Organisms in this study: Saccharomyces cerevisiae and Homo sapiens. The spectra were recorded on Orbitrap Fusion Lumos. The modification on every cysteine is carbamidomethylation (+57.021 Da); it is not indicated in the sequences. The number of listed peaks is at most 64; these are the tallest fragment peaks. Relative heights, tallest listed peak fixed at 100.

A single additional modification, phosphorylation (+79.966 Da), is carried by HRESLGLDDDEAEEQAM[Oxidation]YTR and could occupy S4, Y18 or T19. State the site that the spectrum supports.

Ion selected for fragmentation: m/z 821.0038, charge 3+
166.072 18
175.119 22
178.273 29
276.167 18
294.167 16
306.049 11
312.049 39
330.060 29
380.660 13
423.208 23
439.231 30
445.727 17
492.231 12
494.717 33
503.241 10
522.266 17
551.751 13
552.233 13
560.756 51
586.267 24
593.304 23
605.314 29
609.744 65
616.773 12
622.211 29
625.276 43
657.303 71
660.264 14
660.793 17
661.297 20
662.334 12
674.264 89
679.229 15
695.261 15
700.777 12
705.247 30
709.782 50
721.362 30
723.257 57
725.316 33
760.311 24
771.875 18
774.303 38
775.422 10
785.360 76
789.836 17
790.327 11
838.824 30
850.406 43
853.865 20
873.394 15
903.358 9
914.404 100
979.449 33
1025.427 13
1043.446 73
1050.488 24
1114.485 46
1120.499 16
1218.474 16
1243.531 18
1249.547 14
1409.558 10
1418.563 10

Site assignment: S4 (HRES[Phospho]LGLDDDEAEEQAM[Oxidation]YTR). b(11)++ at 674.264, y(6) at 785.360 and y(7) at 914.404 will fit S4 but will not fit Y18. The evidence from b(11)++ at 674.264, y(6) at 785.360 and y(7) at 914.404 fits S4 and not T19.

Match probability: 99%
Assigned peaks: 175.119 is y(1); 276.167 is y(2); 294.167 is b(2); 380.660 is b(6)++; 423.208 is b(3); 439.231 is y(3); 445.727 is b(8)-H3PO4++; 492.231 is b(4)-H3PO4; 494.717 is b(8)++; 503.241 is b(9)-H3PO4++; 522.266 is y(4)-CH4SO; 552.233 is b(9)++; 560.756 is b(10)-H3PO4++; 586.267 is y(4); 593.304 is y(5)-CH4SO; 605.314 is b(5)-H3PO4; 609.744 is b(10)++; 625.276 is b(11)-H3PO4++; 657.303 is y(5); 660.793 is b(12)-H3PO4++; 661.297 is b(12)-H3PO4++ iso1; 662.334 is b(6)-H3PO4; 674.264 is b(11)++; 700.777 is b(12)-H2O++; 709.782 is b(12)++; 721.362 is y(6)-CH4SO; 725.316 is b(13)-H3PO4++; 760.311 is b(6); 774.303 is b(13)++; 775.422 is b(7)-H3PO4; 785.360 is y(6); 789.836 is b(14)-H3PO4++; 790.327 is b(14)-H3PO4++ iso1; 838.824 is b(14)++; 850.406 is y(7)-CH4SO; 853.865 is b(15)-H3PO4++; 873.394 is b(7); 914.404 is y(7); 979.449 is y(8)-CH4SO; 1025.427 is y(8)-H2O; 1043.446 is y(8); 1050.488 is y(9)-CH4SO; 1114.485 is y(9); 1120.499 is b(10)-H3PO4; 1218.474 is b(10); 1243.531 is y(10); 1249.547 is b(11)-H3PO4; 1418.563 is b(12)